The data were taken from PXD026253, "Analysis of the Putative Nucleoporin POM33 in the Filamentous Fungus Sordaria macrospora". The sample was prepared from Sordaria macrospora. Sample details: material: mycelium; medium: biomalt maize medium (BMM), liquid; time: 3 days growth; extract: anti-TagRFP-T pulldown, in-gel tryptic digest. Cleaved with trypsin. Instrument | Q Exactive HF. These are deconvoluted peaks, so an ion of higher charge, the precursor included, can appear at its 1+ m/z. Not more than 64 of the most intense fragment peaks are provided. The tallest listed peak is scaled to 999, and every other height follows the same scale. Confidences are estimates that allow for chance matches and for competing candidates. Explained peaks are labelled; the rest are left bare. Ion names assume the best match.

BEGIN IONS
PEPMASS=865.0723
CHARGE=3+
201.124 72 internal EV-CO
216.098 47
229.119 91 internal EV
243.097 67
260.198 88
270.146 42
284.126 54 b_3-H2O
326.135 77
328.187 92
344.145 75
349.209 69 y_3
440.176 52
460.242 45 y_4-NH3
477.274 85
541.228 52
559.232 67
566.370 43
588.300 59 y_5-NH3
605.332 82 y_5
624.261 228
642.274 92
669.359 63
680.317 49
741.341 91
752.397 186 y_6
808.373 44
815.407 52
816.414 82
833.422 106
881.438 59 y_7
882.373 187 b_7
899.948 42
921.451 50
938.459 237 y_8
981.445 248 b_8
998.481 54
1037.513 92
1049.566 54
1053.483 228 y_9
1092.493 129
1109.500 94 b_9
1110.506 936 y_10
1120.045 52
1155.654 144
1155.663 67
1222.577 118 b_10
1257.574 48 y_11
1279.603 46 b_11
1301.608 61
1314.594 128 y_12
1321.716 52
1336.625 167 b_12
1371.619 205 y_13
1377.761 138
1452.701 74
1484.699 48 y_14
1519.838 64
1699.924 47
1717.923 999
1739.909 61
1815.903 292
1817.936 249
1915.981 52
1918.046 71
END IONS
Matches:
1) DSVWQHEVQLGGFGN[+0.9840]GEFQQTTK - confident, 99%
Molecular formula: C114H165N31O39
Calculated mass: 2592.1881 Da
Precursor error: +2.7 ppm
Share of listed intensity explained: 43%
Bond coverage: 13 of 22
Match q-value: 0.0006
Protein match: GH16 domain-containing protein (SMACR_09536, A0A8S8ZFP8)
Location: 147-169
Precursor neutral mass: 2592.195 Da